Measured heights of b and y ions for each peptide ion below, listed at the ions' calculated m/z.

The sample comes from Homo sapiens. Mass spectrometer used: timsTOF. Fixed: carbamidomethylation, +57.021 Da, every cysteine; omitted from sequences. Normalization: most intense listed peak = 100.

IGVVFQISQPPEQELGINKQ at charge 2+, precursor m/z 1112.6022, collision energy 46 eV
389.214[100.00] (y3)
516.318[63.53] (b5)
559.320[79.98] (y5)
644.377[67.04] (b6)
672.404[67.04] (y6)
757.461[96.48] (b7)
801.446[83.54] (y7)
844.493[64.70] (b8)
929.505[65.87] (y8)
972.551[89.40] (b9)
1069.604[35.30] (b10)
1252.653[71.78] (y11)
1467.744[42.36] (y13)
1552.801[76.46] (b14)

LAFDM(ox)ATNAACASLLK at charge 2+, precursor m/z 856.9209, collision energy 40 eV
260.197[100.00] (y2)
373.281[36.69] (y3)
447.224[63.28] (b4)
460.313[98.14] (y4)
531.350[53.22] (y5)
665.296[61.47] (b6)
691.381[83.50] (y6)
762.418[61.47] (y7)
766.344[53.22] (b7)
833.455[62.40] (y8)
880.387[61.47] (b8)
947.498[88.09] (y9)
951.424[66.99] (b9)
1022.461[54.15] (b10)
1048.546[56.88] (y10)
1119.583[66.99] (y11)
1266.618[32.10] (y12)
1381.645[71.58] (y13)

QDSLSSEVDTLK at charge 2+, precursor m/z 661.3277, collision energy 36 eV
361.245[53.81] (y3)
476.271[87.60] (y4)
575.340[35.18] (y5)
704.383[33.79] (y6)
791.415[47.58] (y7)
878.447[100.00] (y8)
991.531[32.42] (y9)
1078.563[22.75] (y10)
1193.590[31.03] (y11)

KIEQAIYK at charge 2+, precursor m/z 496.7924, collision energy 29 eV
242.186[21.77] (b2)
310.176[100.00] (y2)
423.260[24.35] (y3)
494.297[15.28] (y4)
499.287[9.33] (b4)
570.325[16.06] (b5)
622.356[42.75] (y5)
683.409[23.06] (b6)
751.398[53.12] (y6)
846.472[11.91] (b7)
864.483[59.57] (y7)

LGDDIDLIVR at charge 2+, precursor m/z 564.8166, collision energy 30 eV
274.187[31.79] (y2)
286.140[22.81] (b3)
387.271[18.44] (y3)
401.167[23.55] (b4)
500.355[50.00] (y4)
514.251[20.87] (b5)
615.382[100.00] (y5)
629.278[18.69] (b6)
728.466[39.79] (y6)
742.362[13.11] (b7)
843.493[57.76] (y7)
855.446[18.69] (b8)
958.520[21.36] (y8)
1015.542[94.68] (y9)

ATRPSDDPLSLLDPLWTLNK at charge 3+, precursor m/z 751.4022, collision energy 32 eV
261.156[47.27] (y2)
372.170[90.43] (b7++)
420.696[58.20] (b8++)
436.255[95.90] (y7++)
475.287[65.09] (y4)
477.238[60.94] (b9++)
520.754[90.43] (b10++)
550.311[63.04] (y9++)
577.296[81.49] (b11++)
628.305[49.32] (b6)
633.838[73.29] (b12++)
661.367[28.08] (y5)
691.352[51.37] (b13++)
743.332[76.71] (b7)
755.437[100.00] (y13++)
774.451[33.57] (y6)
796.420[32.20] (b15++)
840.385[44.53] (b8)
871.504[96.58] (y7)
953.469[35.62] (b9)
962.507[52.05] (y17++)
986.531[43.85] (y8)
996.525[39.72] (b18++)
1040.501[55.47] (b10)
1053.547[34.94] (b19++)
1099.615[24.66] (y9)
1153.585[22.61] (b11)
1212.699[41.09] (y10)
1299.731[54.10] (y11)
1381.696[25.34] (b13)

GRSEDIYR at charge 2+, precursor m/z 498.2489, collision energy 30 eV
338.182[65.48] (y2)
430.204[47.73] (b4)
451.266[56.84] (y3)
545.231[100.00] (b5)
566.293[29.54] (y4)
658.315[24.55] (b6)
695.336[26.37] (y5)
782.368[32.28] (y6)
821.379[21.81] (b7)

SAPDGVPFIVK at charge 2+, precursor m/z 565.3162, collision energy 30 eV
246.181[27.20] (y2)
506.334[33.76] (y4)
603.386[74.56] (y5)
702.455[35.08] (y6)
759.476[64.01] (y7)
874.503[76.32] (y8)
971.556[100.00] (y9)

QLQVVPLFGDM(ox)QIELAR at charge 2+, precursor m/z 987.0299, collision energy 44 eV
242.150[29.27] (b2)
370.208[41.11] (b3)
469.277[100.00] (b4)
488.283[21.06] (y4)
568.345[37.50] (b5)
778.482[20.07] (b7)
925.551[35.86] (b8)
991.488[10.53] (y8)
1048.509[13.82] (y9)
1195.578[12.83] (y10)
1308.662[8.88] (y11)
1405.714[20.07] (y12)
1504.783[14.48] (y13)